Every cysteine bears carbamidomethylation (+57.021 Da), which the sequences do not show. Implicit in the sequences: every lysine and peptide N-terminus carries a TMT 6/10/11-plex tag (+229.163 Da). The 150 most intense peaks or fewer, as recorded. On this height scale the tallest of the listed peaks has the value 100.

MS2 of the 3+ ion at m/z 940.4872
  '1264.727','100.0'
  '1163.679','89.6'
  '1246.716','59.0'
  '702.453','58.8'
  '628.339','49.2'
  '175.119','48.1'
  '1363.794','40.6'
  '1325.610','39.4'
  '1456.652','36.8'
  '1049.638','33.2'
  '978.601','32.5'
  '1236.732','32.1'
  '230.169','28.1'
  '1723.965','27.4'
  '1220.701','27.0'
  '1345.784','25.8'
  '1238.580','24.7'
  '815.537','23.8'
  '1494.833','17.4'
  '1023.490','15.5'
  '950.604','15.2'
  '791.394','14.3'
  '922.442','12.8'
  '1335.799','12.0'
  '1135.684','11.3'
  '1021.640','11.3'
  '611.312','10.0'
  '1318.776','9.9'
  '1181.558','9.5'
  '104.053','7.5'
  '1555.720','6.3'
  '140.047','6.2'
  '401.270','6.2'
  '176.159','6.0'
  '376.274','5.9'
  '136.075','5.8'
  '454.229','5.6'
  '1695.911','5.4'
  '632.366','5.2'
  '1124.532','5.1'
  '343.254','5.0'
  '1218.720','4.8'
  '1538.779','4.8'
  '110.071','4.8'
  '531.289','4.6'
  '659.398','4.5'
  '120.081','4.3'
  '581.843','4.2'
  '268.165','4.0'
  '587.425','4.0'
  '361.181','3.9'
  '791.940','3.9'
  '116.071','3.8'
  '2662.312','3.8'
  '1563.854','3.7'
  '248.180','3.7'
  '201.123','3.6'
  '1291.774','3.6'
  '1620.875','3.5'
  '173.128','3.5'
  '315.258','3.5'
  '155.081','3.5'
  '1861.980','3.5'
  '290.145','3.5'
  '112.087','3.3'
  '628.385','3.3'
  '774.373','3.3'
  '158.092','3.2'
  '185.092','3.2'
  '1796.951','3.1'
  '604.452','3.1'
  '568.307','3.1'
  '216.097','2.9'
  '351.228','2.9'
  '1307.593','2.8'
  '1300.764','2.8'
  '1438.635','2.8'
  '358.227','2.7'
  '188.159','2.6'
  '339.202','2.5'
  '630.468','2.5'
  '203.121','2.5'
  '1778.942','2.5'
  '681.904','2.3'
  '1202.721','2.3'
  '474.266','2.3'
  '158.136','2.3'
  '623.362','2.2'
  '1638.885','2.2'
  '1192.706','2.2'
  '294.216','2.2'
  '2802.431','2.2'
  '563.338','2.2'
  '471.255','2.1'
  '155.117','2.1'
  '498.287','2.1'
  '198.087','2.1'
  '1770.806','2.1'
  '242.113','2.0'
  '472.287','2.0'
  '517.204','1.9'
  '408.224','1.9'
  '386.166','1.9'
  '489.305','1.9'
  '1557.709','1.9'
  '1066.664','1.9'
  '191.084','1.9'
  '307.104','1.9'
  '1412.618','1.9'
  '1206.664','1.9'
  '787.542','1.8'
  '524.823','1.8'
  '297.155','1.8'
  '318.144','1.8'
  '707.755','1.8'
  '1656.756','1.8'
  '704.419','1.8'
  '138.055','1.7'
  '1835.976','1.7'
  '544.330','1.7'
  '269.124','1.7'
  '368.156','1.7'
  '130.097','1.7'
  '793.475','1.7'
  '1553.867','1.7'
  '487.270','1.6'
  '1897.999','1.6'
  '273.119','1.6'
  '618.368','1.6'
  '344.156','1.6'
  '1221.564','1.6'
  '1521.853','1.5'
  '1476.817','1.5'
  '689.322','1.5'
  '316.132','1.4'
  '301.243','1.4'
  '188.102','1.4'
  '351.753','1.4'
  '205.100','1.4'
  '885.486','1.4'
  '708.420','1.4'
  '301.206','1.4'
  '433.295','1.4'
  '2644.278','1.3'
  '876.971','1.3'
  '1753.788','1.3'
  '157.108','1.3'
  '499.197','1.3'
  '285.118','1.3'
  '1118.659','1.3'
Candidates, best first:
1. KDLYANTVMSGGTTMYPGLADR: confident
Mods: only the fixed ones | Theoretical neutral mass: 2818.4399 Da | Matched intensity: 77% | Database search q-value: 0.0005 | Protein: Actin (NEMVEDRAFT_v1g210933, A7SEA7) | Organism: Nematostella vectensis | Observed mass: 2818.440 Da | Stretches of unproven order: M15-Y16
What each peak is: 175.119 -> y1, 290.145 -> y2, 361.181 -> y3, 474.266 -> y4, 531.289 -> y5, 628.339 -> y6, 922.442 -> y8, 1023.490 -> y9, 1124.532 -> y10, 1181.558 -> y11, 1238.580 -> y12, 1325.610 -> y13, 1456.652 -> y14, 1555.720 -> y15, 1656.756 -> y16, 1770.806 -> y17, 587.425 -> b1, 294.216 -> b1++, 702.453 -> b2, 815.537 -> b3, 978.601 -> b4, 1049.638 -> b5, 1163.679 -> b6, 1264.727 -> b7, 1363.794 -> b8, 1494.833 -> b9, 1638.885 -> b11, 1695.911 -> b12, 1796.951 -> b13, 1897.999 -> b14, 157.108 -> y1-H2O, 158.092 -> y1-NH3, 273.119 -> y2-NH3, 344.156 -> y3-NH3, 611.312 -> y6-NH3, 774.373 -> y7-NH3, 1221.564 -> y12-NH3, 1307.593 -> y13-H2O, 1438.635 -> y14-H2O, 1753.788 -> y17-NH3, 1246.716 -> b7-H2O, 1345.784 -> b8-H2O, 1476.817 -> b9-H2O, 1563.854 -> b10-H2O, 1620.875 -> b11-H2O, 1778.942 -> b13-H2O, 787.542 -> a3, 950.604 -> a4, 1021.640 -> a5, 1135.684 -> a6, 1236.732 -> a7, 1335.799 -> a8, 155.081 -> PG internal, 173.128 -> TV-CO internal, 188.102 -> NT-CO internal, 198.087 -> NT-H2O internal, 201.123 -> TV internal, 216.097 -> NT internal, 268.165 -> PGL internal, 318.144 -> VMS internal, 339.202 -> PGLA internal, 454.229 -> PGLAD internal, 104.053 -> imm. M, 112.087 -> imm. R-NH3, 136.075 -> imm. Y, 230.169 -> cleaved tag

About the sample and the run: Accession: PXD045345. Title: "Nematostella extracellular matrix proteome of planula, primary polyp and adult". Sample species: Nematostella vectensis. Recorded for this sample: material: decellularized mesoglea (extracellular matrix). Proteins were subjected to digestion with trypsin. Measured on Q Exactive.